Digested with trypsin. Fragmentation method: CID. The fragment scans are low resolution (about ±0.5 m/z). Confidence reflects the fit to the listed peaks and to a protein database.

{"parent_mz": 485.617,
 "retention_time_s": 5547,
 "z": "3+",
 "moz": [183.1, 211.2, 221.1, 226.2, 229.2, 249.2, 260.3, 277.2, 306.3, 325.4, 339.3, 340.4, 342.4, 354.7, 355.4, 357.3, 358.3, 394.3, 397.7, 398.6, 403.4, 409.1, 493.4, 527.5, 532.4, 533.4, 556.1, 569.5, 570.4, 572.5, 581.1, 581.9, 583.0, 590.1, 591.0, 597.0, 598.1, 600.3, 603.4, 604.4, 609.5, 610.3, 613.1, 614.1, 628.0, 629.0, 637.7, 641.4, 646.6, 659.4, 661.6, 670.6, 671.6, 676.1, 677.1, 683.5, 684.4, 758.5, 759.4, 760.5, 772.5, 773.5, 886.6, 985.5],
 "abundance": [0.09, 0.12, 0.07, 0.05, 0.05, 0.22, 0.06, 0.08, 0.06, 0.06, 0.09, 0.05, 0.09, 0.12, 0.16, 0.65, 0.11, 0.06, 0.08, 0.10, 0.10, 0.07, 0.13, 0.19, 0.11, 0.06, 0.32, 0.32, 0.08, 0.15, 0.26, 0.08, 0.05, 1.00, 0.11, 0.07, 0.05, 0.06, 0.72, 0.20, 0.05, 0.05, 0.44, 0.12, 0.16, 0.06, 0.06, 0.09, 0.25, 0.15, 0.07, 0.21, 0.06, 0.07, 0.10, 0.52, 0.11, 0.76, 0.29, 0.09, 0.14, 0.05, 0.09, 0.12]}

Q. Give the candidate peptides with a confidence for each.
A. YLGHSTLNVIPIK (99%)

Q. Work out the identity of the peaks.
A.
a2: 249.2
y2: 260.3
b2: 277.2
a3: 306.3
y3-H2O: 339.3
y6 2+: 342.4
y3: 357.3
y3 13C: 358.3
y5: 569.5
y5 13C: 570.4
y11 2+: 590.1
y12 2+: 646.6
b6: 659.4
y6: 683.5
y6 13C: 684.4
b7: 772.5
b7 13C: 773.5
b8: 886.6
b9: 985.5

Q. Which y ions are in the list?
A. y2, y3, y5, y6, y11 and y12.